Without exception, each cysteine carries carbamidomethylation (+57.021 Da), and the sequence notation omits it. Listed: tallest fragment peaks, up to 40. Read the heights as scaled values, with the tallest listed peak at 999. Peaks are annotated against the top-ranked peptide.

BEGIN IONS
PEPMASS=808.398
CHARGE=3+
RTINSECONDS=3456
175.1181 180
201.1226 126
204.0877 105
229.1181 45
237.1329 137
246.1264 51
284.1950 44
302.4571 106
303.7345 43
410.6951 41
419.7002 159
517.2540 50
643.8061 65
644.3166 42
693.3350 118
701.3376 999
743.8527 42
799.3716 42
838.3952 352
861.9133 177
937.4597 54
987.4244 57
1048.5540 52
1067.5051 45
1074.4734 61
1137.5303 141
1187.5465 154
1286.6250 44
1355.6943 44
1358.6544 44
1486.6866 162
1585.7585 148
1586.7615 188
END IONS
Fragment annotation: 175.1181 (y1); 201.1226 (internal SL); 229.1181 (internal EV); 237.1329 (internal VH); 284.1950 (internal LVA); 410.6951 (y7-H2O 2+); 419.7002 (y7 2+); 517.2540 (y4); 643.8061 (b12 2+); 701.3376 (y6); 743.8527 (b14 2+); 838.3952 (y7); 861.9133 (b16 2+); 937.4597 (y8); 987.4244 (b9); 1067.5051 (y20-H2O 2+); 1074.4734 (b10); 1137.5303 (y10); 1187.5465 (b11); 1286.6250 (b12); 1486.6866 (b14); 1585.7585 (b15); 1586.7615 (b15 13C)
Best match: DREGLEATDSLVAEVHPSPNMR
ID confidence: probable, 90%
PTMs: none
Observed mass: 2422.172 Da
Order taken from the database: D1-D9, A13-E14, P17-S18, P19-M21

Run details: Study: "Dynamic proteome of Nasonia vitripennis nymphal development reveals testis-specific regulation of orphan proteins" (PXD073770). In terms of species, the sample is from Nasonia vitripennis. Protein digestion was performed with trypsin. Instrument for these spectra: Q Exactive HF.